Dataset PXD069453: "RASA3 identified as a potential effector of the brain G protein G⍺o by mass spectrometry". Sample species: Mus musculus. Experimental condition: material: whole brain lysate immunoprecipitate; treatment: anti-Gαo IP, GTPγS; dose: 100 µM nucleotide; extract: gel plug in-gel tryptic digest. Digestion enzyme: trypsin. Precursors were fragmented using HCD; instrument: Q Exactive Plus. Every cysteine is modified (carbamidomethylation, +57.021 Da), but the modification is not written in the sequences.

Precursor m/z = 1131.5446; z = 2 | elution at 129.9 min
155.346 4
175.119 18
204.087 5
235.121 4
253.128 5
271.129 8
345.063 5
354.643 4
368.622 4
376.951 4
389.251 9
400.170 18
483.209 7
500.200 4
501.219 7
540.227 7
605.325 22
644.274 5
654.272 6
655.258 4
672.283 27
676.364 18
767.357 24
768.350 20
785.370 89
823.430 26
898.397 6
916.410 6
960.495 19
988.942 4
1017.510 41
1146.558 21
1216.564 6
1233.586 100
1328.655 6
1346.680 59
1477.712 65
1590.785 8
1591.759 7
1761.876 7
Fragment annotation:
175.119,y1+
271.129,b2+
389.251,y3+
400.170,b3+
483.209,b4-H2O+
501.219,b4+
540.227,b5-H2O+
605.325,y5+
654.272,b6-H2O+
655.258,b6-NH3+
672.283,b6+
676.364,y6+
767.357,b7-H2O+
768.350,b7-NH3+
785.370,b7+
823.430,y7+
898.397,b8-H2O+
916.410,b8+
960.495,y8+
1017.510,y9+
1146.558,y10+
1216.564,y11-NH3+
1233.586,y11+
1328.655,y12-H2O+
1346.680,y12+
1477.712,y13+
1590.785,y14+
1761.876,y16+
Hits:
  [Acetyl]-LDETGNLMISEGHFASETIR: 0.40
Neutral mass: 2261.075 Da